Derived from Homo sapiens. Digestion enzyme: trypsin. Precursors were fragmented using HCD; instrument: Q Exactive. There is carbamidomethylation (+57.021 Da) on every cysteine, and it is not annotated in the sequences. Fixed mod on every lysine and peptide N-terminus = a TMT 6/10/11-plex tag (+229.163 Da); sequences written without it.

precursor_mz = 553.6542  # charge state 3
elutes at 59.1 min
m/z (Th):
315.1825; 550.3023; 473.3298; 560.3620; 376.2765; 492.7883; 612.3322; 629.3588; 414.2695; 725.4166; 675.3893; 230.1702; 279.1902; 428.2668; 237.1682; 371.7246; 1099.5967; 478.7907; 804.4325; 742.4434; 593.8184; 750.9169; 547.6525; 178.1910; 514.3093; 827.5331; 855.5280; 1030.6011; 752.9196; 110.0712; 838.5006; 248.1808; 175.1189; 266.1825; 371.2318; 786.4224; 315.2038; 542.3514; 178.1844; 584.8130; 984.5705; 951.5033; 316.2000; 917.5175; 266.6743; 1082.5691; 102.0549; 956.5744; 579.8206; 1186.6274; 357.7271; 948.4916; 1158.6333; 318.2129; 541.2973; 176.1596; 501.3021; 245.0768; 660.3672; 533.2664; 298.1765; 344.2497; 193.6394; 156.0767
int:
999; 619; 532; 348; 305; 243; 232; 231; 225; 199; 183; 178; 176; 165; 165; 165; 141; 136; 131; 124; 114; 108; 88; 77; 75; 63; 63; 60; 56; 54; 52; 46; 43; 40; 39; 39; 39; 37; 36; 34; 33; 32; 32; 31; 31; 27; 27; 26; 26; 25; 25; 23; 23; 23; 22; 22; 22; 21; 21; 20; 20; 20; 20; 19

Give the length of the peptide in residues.
It has 11 residues.

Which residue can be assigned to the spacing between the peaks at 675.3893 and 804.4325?
Difference 129.0432, in line with glutamate (E) (residue mass 129.0426).

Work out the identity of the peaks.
[(102.05, "immonium E"), (193.64, "b1++"), (230.17, "tag ion"), (237.17, "y2++"), (245.08, "ED internal"), (315.18, "b4++"), (371.72, "b5++"), (376.28, "y1"), (428.27, "b6++"), (473.33, "y2"), (492.79, "b7++"), (541.30, "b8-H2O++"), (542.35, "y3-H2O"), (547.65, "precursor-H2O+++"), (550.30, "b8++"), (560.36, "y3"), (584.81, "b9-H2O++"), (593.82, "b9++"), (612.33, "b4-NH3"), (629.36, "b4"), (675.39, "y4"), (725.42, "b5-NH3"), (742.44, "b5"), (786.42, "y5-H2O"), (804.43, "y5"), (827.53, "a6"), (838.50, "b6-NH3"), (855.53, "b6"), (917.52, "y6"), (956.57, "a7"), (984.57, "b7"), (1030.60, "y7"), (1082.57, "b8-NH3"), (1099.60, "b8"), (1158.63, "a9"), (1186.63, "b9")]

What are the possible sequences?
RAGDLLEDSPK (0.99)

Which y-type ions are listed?
y1, y2, y3, y4, y5, y6 and y7.